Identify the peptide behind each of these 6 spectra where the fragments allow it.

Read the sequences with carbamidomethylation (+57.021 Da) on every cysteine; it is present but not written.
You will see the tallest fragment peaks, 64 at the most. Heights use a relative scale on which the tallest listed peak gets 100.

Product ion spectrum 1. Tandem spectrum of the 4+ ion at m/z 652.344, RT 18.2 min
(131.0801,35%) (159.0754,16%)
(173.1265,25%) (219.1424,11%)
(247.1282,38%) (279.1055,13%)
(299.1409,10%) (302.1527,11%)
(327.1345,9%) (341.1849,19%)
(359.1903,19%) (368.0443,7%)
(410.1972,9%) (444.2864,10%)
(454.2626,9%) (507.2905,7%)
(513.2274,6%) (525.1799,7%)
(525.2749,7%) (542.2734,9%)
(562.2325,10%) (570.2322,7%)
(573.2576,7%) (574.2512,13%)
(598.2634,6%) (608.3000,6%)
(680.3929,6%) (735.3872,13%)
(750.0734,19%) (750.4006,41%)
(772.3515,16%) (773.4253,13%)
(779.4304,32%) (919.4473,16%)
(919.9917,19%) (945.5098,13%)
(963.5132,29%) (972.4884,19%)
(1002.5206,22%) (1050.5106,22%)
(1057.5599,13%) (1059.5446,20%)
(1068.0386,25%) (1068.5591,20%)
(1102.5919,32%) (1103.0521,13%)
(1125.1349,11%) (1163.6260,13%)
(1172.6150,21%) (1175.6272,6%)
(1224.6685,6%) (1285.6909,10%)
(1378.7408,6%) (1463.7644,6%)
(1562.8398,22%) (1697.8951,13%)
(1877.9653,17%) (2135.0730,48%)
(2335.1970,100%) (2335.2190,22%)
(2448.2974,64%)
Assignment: SALSLGAEQRTESIIHRALYYDL
Probability: 90%
Bond coverage: 9 of 22
Fragment matches:
(131.0801,35%)(a2) (159.0754,16%)(b2)
(173.1265,25%)(n/a) (219.1424,11%)(n/a)
(247.1282,38%)(y2) (279.1055,13%)(n/a)
(299.1409,10%)(internal YY-28) (302.1527,11%)(n/a)
(327.1345,9%)(internal YY) (341.1849,19%)(b4-18)
(359.1903,19%)(b4) (368.0443,7%)(n/a)
(410.1972,9%)(y3) (444.2864,10%)(n/a)
(454.2626,9%)(b5-18) (507.2905,7%)(n/a)
(513.2274,6%)(n/a) (525.1799,7%)(n/a)
(525.2749,7%)(n/a) (542.2734,9%)(n/a)
(562.2325,10%)(n/a) (570.2322,7%)(n/a)
(573.2576,7%)(y4) (574.2512,13%)(n/a)
(598.2634,6%)(n/a) (608.3000,6%)(n/a)
(680.3929,6%)(n/a) (735.3872,13%)(n/a)
(750.0734,19%)(y19^3) (750.4006,41%)(n/a)
(772.3515,16%)(n/a) (773.4253,13%)(n/a)
(779.4304,32%)(n/a) (919.4473,16%)(n/a)
(919.9917,19%)(n/a) (945.5098,13%)(n/a)
(963.5132,29%)(n/a) (972.4884,19%)(n/a)
(1002.5206,22%)(n/a) (1050.5106,22%)(n/a)
(1057.5599,13%)(n/a) (1059.5446,20%)(y18-17^2)
(1068.0386,25%)(y18^2) (1068.5591,20%)(n/a)
(1102.5919,32%)(n/a) (1103.0521,13%)(n/a)
(1125.1349,11%)(n/a) (1163.6260,13%)(y9)
(1172.6150,21%)(n/a) (1175.6272,6%)(n/a)
(1224.6685,6%)(y21^2) (1285.6909,10%)(n/a)
(1378.7408,6%)(n/a) (1463.7644,6%)(n/a)
(1562.8398,22%)(n/a) (1697.8951,13%)(n/a)
(1877.9653,17%)(y15) (2135.0730,48%)(y18)
(2335.1970,100%)(y20) (2335.2190,22%)(n/a)
(2448.2974,64%)(y21)

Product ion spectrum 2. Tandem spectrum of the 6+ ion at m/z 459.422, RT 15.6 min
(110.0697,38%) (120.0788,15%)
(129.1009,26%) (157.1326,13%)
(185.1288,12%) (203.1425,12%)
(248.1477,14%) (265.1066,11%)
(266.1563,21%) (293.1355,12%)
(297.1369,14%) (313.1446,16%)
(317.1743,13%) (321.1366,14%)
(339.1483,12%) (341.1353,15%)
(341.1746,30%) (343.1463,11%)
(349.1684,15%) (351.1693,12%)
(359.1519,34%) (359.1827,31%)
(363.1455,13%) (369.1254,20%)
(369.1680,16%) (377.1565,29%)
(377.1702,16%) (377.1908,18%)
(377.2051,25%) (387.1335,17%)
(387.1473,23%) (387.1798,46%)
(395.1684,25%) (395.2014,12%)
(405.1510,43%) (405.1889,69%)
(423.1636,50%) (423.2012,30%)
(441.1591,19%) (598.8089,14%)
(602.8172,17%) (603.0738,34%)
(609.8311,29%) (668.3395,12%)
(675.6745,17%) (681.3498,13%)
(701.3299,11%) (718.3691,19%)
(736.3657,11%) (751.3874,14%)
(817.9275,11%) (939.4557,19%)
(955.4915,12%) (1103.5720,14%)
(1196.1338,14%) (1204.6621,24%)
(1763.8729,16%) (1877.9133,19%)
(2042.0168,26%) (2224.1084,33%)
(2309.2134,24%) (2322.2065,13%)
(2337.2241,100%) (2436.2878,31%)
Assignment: HKSEVAHRFKDLGEENFKALVLIA
Probability: 98%
Bond coverage: 12 of 23
Fragment matches:
(110.0697,38%)(Imm-H) (120.0788,15%)(Imm-F)
(129.1009,26%)(n/a) (157.1326,13%)(n/a)
(185.1288,12%)(y2-18) (203.1425,12%)(y2)
(248.1477,14%)(b2-18) (265.1066,11%)(n/a)
(266.1563,21%)(b2) (293.1355,12%)(n/a)
(297.1369,14%)(n/a) (313.1446,16%)(n/a)
(317.1743,13%)(n/a) (321.1366,14%)(n/a)
(339.1483,12%)(n/a) (341.1353,15%)(n/a)
(341.1746,30%)(n/a) (343.1463,11%)(n/a)
(349.1684,15%)(n/a) (351.1693,12%)(n/a)
(359.1519,34%)(n/a) (359.1827,31%)(n/a)
(363.1455,13%)(n/a) (369.1254,20%)(n/a)
(369.1680,16%)(n/a) (377.1565,29%)(n/a)
(377.1702,16%)(n/a) (377.1908,18%)(n/a)
(377.2051,25%)(n/a) (387.1335,17%)(n/a)
(387.1473,23%)(n/a) (387.1798,46%)(n/a)
(395.1684,25%)(n/a) (395.2014,12%)(b7^2)
(405.1510,43%)(n/a) (405.1889,69%)(n/a)
(423.1636,50%)(n/a) (423.2012,30%)(n/a)
(441.1591,19%)(n/a) (598.8089,14%)(n/a)
(602.8172,17%)(n/a) (603.0738,34%)(n/a)
(609.8311,29%)(n/a) (668.3395,12%)(b11^2)
(675.6745,17%)(b17^3) (681.3498,13%)(n/a)
(701.3299,11%)(n/a) (718.3691,19%)(b18^3)
(736.3657,11%)(n/a) (751.3874,14%)(n/a)
(817.9275,11%)(b14^2) (939.4557,19%)(b16^2)
(955.4915,12%)(n/a) (1103.5720,14%)(b19-18^2)
(1196.1338,14%)(n/a) (1204.6621,24%)(n/a)
(1763.8729,16%)(b15) (1877.9133,19%)(b16)
(2042.0168,26%)(n/a) (2224.1084,33%)(b19)
(2309.2134,24%)(a20) (2322.2065,13%)(n/a)
(2337.2241,100%)(b20) (2436.2878,31%)(b21)

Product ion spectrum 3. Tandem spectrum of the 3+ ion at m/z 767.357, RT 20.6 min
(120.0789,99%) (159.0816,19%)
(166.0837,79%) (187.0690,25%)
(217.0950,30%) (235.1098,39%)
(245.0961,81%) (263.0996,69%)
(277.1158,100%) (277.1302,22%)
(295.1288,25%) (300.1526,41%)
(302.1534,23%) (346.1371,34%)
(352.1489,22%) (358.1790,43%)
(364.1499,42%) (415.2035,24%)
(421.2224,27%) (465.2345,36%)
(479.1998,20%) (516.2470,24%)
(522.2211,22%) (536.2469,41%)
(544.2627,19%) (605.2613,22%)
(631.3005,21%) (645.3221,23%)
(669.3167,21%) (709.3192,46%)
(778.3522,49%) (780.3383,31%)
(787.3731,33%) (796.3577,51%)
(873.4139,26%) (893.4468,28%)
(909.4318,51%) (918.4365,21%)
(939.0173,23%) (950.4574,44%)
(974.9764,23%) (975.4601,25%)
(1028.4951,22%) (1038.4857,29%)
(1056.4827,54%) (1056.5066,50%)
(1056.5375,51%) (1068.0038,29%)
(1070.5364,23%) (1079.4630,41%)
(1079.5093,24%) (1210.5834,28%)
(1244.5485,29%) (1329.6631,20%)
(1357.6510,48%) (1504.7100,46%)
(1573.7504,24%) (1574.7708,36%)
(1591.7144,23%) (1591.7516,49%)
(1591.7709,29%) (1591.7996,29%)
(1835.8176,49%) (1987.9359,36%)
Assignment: FDTASTGKTFPGFFSPM(+15.99)LGEF
Probability: 98%
Bond coverage: 13 of 20
Fragment matches:
(120.0789,99%)(Imm-F) (159.0816,19%)(n/a)
(166.0837,79%)(y1) (187.0690,25%)(n/a)
(217.0950,30%)(n/a) (235.1098,39%)(a2)
(245.0961,81%)(b2-18) (263.0996,69%)(b2)
(277.1158,100%)(y2-18) (277.1302,22%)(n/a)
(295.1288,25%)(y2) (300.1526,41%)(n/a)
(302.1534,23%)(n/a) (346.1371,34%)(b3-18)
(352.1489,22%)(y3) (358.1790,43%)(internal PM(+15.99)L)
(364.1499,42%)(b3) (415.2035,24%)(internal PM(+15.99)LG)
(421.2224,27%)(n/a) (465.2345,36%)(y4)
(479.1998,20%)(internal FSPM(+15.99)) (516.2470,24%)(n/a)
(522.2211,22%)(b5) (536.2469,41%)(internal PGFFS)
(544.2627,19%)(n/a) (605.2613,22%)(b6-18)
(631.3005,21%)(n/a) (645.3221,23%)(y6-64)
(669.3167,21%)(n/a) (709.3192,46%)(y6)
(778.3522,49%)(y7-18) (780.3383,31%)(n/a)
(787.3731,33%)(b15-18^2) (796.3577,51%)(y7)
(873.4139,26%)(n/a) (893.4468,28%)(n/a)
(909.4318,51%)(b9) (918.4365,21%)(b17^2)
(939.0173,23%)(n/a) (950.4574,44%)(n/a)
(974.9764,23%)(b18^2) (975.4601,25%)(n/a)
(1028.4951,22%)(n/a) (1038.4857,29%)(b10-18)
(1056.4827,54%)(n/a) (1056.5066,50%)(b10)
(1056.5375,51%)(n/a) (1068.0038,29%)(b20^2)
(1070.5364,23%)(n/a) (1079.4630,41%)(n/a)
(1079.5093,24%)(n/a) (1210.5834,28%)(b12)
(1244.5485,29%)(y11) (1329.6631,20%)(n/a)
(1357.6510,48%)(b13) (1504.7100,46%)(b14)
(1573.7504,24%)(b15-18) (1574.7708,36%)(n/a)
(1591.7144,23%)(n/a) (1591.7516,49%)(b15)
(1591.7709,29%)(n/a) (1591.7996,29%)(n/a)
(1835.8176,49%)(b17) (1987.9359,36%)(b19-18)

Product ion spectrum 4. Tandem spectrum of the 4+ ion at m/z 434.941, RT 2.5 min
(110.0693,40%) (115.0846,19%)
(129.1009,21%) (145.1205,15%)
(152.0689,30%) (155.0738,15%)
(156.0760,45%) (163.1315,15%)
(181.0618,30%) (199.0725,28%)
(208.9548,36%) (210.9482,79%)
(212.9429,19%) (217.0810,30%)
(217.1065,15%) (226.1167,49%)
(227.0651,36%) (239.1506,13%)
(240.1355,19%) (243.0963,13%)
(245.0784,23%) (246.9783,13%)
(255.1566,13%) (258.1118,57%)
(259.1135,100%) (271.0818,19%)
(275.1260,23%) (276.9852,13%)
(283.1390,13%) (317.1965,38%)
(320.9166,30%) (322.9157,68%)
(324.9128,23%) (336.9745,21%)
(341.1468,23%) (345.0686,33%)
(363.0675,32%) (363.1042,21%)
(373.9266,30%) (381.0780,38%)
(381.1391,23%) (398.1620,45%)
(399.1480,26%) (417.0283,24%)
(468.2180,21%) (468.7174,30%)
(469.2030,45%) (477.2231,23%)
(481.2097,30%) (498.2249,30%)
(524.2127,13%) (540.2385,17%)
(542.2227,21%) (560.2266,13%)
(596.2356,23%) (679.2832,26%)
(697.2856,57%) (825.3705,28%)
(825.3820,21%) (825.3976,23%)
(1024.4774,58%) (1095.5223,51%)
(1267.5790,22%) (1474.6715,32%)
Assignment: EDPQGDAAQKTDTSHH
Probability: 99%
Bond coverage: 10 of 15
Fragment matches:
(110.0693,40%)(Imm-H) (115.0846,19%)(n/a)
(129.1009,21%)(n/a) (145.1205,15%)(n/a)
(152.0689,30%)(n/a) (155.0738,15%)(n/a)
(156.0760,45%)(y1) (163.1315,15%)(n/a)
(181.0618,30%)(n/a) (199.0725,28%)(n/a)
(208.9548,36%)(n/a) (210.9482,79%)(n/a)
(212.9429,19%)(n/a) (217.0810,30%)(a2)
(217.1065,15%)(n/a) (226.1167,49%)(n/a)
(227.0651,36%)(b2-18) (239.1506,13%)(n/a)
(240.1355,19%)(n/a) (243.0963,13%)(n/a)
(245.0784,23%)(b2) (246.9783,13%)(n/a)
(255.1566,13%)(n/a) (258.1118,57%)(n/a)
(259.1135,100%)(n/a) (271.0818,19%)(n/a)
(275.1260,23%)(y2-18) (276.9852,13%)(n/a)
(283.1390,13%)(internal PQG) (317.1965,38%)(n/a)
(320.9166,30%)(n/a) (322.9157,68%)(n/a)
(324.9128,23%)(n/a) (336.9745,21%)(n/a)
(341.1468,23%)(internal DPQ) (345.0686,33%)(n/a)
(363.0675,32%)(n/a) (363.1042,21%)(n/a)
(373.9266,30%)(n/a) (381.0780,38%)(n/a)
(381.1391,23%)(n/a) (398.1620,45%)(internal DPQG)
(399.1480,26%)(n/a) (417.0283,24%)(n/a)
(468.2180,21%)(y8-18^2) (468.7174,30%)(y8-17^2)
(469.2030,45%)(internal PQGDA) (477.2231,23%)(y8^2)
(481.2097,30%)(y4) (498.2249,30%)(y14^3)
(524.2127,13%)(n/a) (540.2385,17%)(internal PQGDAA)
(542.2227,21%)(n/a) (560.2266,13%)(n/a)
(596.2356,23%)(y5) (679.2832,26%)(y6-18)
(697.2856,57%)(y6) (825.3705,28%)(n/a)
(825.3820,21%)(y7) (825.3976,23%)(n/a)
(1024.4774,58%)(y9) (1095.5223,51%)(y10)
(1267.5790,22%)(y12) (1474.6715,32%)(y14-18)

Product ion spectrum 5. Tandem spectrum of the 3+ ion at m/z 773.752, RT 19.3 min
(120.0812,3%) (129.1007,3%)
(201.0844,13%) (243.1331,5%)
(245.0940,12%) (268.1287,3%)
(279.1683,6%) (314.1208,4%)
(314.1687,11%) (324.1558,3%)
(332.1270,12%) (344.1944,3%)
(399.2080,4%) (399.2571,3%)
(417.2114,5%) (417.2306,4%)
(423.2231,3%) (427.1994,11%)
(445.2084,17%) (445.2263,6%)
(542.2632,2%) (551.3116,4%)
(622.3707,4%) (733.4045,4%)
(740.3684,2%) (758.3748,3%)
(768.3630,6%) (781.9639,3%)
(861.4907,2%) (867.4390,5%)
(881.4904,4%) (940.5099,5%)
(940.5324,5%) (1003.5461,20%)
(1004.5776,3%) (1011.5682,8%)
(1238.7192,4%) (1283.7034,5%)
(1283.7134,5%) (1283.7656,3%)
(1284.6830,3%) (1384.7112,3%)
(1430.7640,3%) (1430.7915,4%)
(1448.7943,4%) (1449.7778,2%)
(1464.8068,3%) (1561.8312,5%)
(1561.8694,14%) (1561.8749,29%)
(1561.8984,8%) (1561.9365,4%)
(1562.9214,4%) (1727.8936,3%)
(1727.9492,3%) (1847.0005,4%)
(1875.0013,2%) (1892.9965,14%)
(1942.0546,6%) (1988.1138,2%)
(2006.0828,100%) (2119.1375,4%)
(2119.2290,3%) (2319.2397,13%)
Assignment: EAIPM(+15.99)SIPPEVKFNKPFVFL
Probability: 90%
Bond coverage: 9 of 19
Fragment matches:
(120.0812,3%)(Imm-F) (129.1007,3%)(n/a)
(201.0844,13%)(b2) (243.1331,5%)(n/a)
(245.0940,12%)(internal PM(+15.99)) (268.1287,3%)(n/a)
(279.1683,6%)(y2) (314.1208,4%)(n/a)
(314.1687,11%)(b3) (324.1558,3%)(internal PPE)
(332.1270,12%)(internal PM(+15.99)S) (344.1944,3%)(internal PFV)
(399.2080,4%)(n/a) (399.2571,3%)(n/a)
(417.2114,5%)(n/a) (417.2306,4%)(n/a)
(423.2231,3%)(internal PPEV) (427.1994,11%)(n/a)
(445.2084,17%)(internal IPM(+15.99)S) (445.2263,6%)(n/a)
(542.2632,2%)(internal PM(+15.99)SIP) (551.3116,4%)(internal PPEVK)
(622.3707,4%)(y5) (733.4045,4%)(n/a)
(740.3684,2%)(b7-18) (758.3748,3%)(b7)
(768.3630,6%)(n/a) (781.9639,3%)(n/a)
(861.4907,2%)(n/a) (867.4390,5%)(n/a)
(881.4904,4%)(y15^2) (940.5099,5%)(n/a)
(940.5324,5%)(n/a) (1003.5461,20%)(y17^2)
(1004.5776,3%)(n/a) (1011.5682,8%)(y8)
(1238.7192,4%)(y10) (1283.7034,5%)(n/a)
(1283.7134,5%)(n/a) (1283.7656,3%)(n/a)
(1284.6830,3%)(n/a) (1384.7112,3%)(n/a)
(1430.7640,3%)(n/a) (1430.7915,4%)(n/a)
(1448.7943,4%)(n/a) (1449.7778,2%)(n/a)
(1464.8068,3%)(y12) (1561.8312,5%)(n/a)
(1561.8694,14%)(n/a) (1561.8749,29%)(y13)
(1561.8984,8%)(n/a) (1561.9365,4%)(n/a)
(1562.9214,4%)(n/a) (1727.8936,3%)(n/a)
(1727.9492,3%)(n/a) (1847.0005,4%)(n/a)
(1875.0013,2%)(n/a) (1892.9965,14%)(n/a)
(1942.0546,6%)(n/a) (1988.1138,2%)(n/a)
(2006.0828,100%)(y17) (2119.1375,4%)(y18)
(2119.2290,3%)(n/a) (2319.2397,13%)(p)

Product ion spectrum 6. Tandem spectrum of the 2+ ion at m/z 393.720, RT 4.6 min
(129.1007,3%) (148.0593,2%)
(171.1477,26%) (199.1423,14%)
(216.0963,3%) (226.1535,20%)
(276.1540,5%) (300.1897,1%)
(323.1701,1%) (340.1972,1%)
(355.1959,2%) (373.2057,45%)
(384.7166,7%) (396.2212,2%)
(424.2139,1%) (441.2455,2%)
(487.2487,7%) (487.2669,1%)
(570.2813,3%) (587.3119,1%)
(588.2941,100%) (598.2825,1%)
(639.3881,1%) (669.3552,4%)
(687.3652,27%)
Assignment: no peptide assigned

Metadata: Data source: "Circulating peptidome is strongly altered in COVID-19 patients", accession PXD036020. Biological source: Homo sapiens. Untargeted peptidomics of human citrate plasma to examine how circulating peptides change with SARS-CoV-2 infection and COVID-19 severity. Plasma from severe and mildly symptomatic hospitalised COVID-19 patients was compared with SARS-CoV-2 negative controls. Plasma peptides enriched on QAE Sephadex A-25 anion exchange resin, eluted with 0.5% formic acid, heat-desorbed at 60 °C, C18 SPE desalted; reversed-phase C18 LC-MS/MS in positive ion mode. No enzymatic digestion preceded the measurement of these peptides. Data acquired on Q Exactive Plus.